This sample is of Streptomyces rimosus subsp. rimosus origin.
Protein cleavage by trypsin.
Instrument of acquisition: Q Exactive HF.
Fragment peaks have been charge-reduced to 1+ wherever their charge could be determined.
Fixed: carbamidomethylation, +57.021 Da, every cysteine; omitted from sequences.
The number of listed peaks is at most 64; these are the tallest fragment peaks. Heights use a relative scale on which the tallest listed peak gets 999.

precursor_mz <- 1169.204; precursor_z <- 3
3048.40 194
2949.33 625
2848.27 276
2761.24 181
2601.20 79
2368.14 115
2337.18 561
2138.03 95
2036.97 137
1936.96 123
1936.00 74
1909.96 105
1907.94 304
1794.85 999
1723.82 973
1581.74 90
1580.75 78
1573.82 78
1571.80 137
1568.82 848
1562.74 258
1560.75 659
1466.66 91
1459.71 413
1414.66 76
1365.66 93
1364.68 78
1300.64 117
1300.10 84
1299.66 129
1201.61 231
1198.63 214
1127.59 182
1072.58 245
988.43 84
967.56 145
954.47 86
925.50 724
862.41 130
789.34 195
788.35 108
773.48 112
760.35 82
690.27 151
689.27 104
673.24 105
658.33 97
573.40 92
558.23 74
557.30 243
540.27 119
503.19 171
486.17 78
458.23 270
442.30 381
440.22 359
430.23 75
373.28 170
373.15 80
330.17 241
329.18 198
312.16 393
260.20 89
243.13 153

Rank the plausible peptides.
DLTQVTSYDDETTELAYTCTACGHAETVLLK - 0.99

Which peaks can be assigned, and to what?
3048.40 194 [y27]
2949.33 625 [y26]
2848.27 276 [y25]
2761.24 181 [y24]
2601.20 79 [?]
2368.14 115 [y21]
2337.18 561 [?]
2138.03 95 [y19]
2036.97 137 [y18]
1936.96 123 [?]
1936.00 74 [?]
1909.96 105 [?]
1907.94 304 [y17]
1794.85 999 [y16]
1723.82 973 [y15]
1581.74 90 [?]
1580.75 78 [?]
1573.82 78 [?]
1571.80 137 [?]
1568.82 848 [?]
1562.74 258 [?]
1560.75 659 [y14]
1466.66 91 [y26-NH3^2]
1459.71 413 [y13]
1414.66 76 [?]
1365.66 93 [?]
1364.68 78 [?]
1300.64 117 [?]
1300.10 84 [?]
1299.66 129 [?]
1201.61 231 [?]
1198.63 214 [y11]
1127.59 182 [y10]
1072.58 245 [?]
988.43 84 [?]
967.56 145 [y9]
954.47 86 [y17^2]
925.50 724 [?]
862.41 130 [y15^2]
789.34 195 [?]
788.35 108 [?]
773.48 112 [y7]
760.35 82 [?]
690.27 151 [?]
689.27 104 [?]
673.24 105 [?]
658.33 97 [b6]
573.40 92 [y5]
558.23 74 [?]
557.30 243 [b5]
540.27 119 [b5-NH3]
503.19 171 [?]
486.17 78 [?]
458.23 270 [b4]
442.30 381 [?]
440.22 359 [b4-H2O]
430.23 75 [a4]
373.28 170 [y3]
373.15 80 [?]
330.17 241 [b3]
329.18 198 [internal TQV]
312.16 393 [b3-H2O]
260.20 89 [y2]
243.13 153 [internal EL]

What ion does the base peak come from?
The m/z 1794.85 peak is y16, meaning the last 16 residues (AYTCTACGHAETVLLK), charge 1+.

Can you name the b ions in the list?
b3, b4, b5 and b6.